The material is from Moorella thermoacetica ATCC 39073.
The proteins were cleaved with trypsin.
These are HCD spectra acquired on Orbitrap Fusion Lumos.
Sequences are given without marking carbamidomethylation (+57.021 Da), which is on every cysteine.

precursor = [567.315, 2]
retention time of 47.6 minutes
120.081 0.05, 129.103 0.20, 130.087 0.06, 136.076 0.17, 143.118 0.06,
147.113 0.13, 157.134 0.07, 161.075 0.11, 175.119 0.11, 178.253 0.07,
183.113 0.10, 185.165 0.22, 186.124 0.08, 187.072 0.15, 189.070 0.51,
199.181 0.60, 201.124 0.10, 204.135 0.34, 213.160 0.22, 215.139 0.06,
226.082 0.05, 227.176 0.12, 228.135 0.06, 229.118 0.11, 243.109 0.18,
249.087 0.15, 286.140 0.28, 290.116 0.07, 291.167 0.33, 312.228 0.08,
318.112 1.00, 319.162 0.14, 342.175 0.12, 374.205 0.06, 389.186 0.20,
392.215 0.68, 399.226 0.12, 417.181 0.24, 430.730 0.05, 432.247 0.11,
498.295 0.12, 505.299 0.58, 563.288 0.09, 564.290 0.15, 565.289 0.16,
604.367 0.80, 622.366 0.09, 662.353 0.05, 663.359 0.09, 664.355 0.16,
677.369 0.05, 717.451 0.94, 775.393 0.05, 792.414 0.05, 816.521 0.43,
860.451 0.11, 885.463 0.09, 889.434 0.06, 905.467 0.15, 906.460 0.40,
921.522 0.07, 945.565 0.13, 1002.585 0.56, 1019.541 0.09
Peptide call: MGEVIVITSGK (confident)
Modifications: none | Elemental formula: C49H88N12O16S | Monoisotopic mass: 1132.6162 Da | Matched intensity: 67% | Backbone bonds with an ion: 10 of 10 | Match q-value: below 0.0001 | Order not fixed by the main ion series: none
Labelled peaks: 129.103: y1-H2O, 130.087: y1-NH3, 147.113: y1, 161.075: a2, 185.165: internal VI-CO, 186.124: y2-H2O, 187.072: internal GE, 189.070: b2, 201.124: internal EV-CO, 204.135: y2, 213.160: internal VI, 215.139: internal IT, 229.118: internal EV, 286.140: internal GEV, 290.116: a3, 291.167: y3, 312.228: internal VIV, 318.112: b3, 374.205: y4-H2O, 389.186: a4, 392.215: y4, 399.226: internal GEVI, 417.181: b4, 505.299: y5, 604.367: y6, 717.451: y7, 816.521: y8, 945.565: y9, 1002.585: y10
Probable co-eluting peptide: LINQVMLDGK (2+, m/z 565.82): 227.176: b2, 319.162: y3, 432.247: y4, 563.288: y5, 662.353: y6